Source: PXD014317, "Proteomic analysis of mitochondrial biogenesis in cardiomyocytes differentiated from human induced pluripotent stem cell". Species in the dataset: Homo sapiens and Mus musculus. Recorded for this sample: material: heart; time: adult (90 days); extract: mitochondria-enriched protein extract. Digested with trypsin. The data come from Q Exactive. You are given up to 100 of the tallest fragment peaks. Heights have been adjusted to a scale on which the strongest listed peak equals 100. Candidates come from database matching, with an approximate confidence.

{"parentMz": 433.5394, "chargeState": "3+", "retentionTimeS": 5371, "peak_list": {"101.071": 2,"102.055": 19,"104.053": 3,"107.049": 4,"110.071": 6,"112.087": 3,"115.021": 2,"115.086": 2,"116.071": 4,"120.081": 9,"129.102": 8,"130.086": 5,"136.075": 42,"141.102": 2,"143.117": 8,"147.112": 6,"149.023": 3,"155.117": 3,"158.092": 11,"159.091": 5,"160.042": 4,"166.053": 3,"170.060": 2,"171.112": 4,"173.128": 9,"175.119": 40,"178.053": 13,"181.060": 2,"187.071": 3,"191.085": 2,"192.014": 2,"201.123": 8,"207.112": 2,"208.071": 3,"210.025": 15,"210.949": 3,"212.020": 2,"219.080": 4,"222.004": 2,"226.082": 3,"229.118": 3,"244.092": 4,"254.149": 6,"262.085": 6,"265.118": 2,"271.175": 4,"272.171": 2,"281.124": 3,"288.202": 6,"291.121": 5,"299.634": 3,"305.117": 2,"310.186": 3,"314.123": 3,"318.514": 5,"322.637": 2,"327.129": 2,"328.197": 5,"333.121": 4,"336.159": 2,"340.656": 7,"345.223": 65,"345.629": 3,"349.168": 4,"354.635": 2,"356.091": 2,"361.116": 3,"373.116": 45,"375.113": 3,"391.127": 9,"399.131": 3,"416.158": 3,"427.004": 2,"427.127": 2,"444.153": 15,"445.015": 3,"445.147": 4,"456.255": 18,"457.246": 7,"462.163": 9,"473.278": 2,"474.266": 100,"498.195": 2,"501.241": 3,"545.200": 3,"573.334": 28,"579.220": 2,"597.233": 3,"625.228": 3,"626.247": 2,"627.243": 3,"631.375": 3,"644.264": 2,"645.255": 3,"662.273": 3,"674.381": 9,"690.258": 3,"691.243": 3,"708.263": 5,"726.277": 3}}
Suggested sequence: ENM(+15.99)AYTVEGIR, secure
Modifications: oxidation on M3
Precursor mass error: -0.7 ppm
Matched intensity: 69%
Bonds covered: 9 of 10
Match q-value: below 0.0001
Species: Mus musculus
Measured neutral mass: 1297.596 Da
Annotated peaks: {"a1": 102.055, "imm. M": 104.053, "imm. R-17": 112.087, "imm. Y": 136.075, "int(GI-28)": 143.117, "y1-17": 158.092, "int(GI)": 171.112, "int(TV-28)": 173.128, "y1": 175.119, "int(EG)": 187.071, "int(M(+15.99)A-28)": 191.085, "int(TV)": 201.123, "int(M(+15.99)A)": 219.080, "b2-18": 226.082, "int(VE)": 229.118, "b2": 244.092, "int(NM(+15.99))": 262.085, "int(YT)": 265.118, "y2-17": 271.175, "y2": 288.202, "b3-64": 327.129, "y3-17": 328.197, "int(NM(+15.99)A)": 333.121, "y3": 345.223, "b3-18": 373.116, "b3": 391.127, "b4-18": 444.153, "y4-18": 456.255, "b4": 462.163, "y4": 474.266, "y5": 573.334, "a5": 597.233, "b5": 625.228, "b6-64": 662.273, "y6": 674.381, "b6-18": 708.263, "b6": 726.277}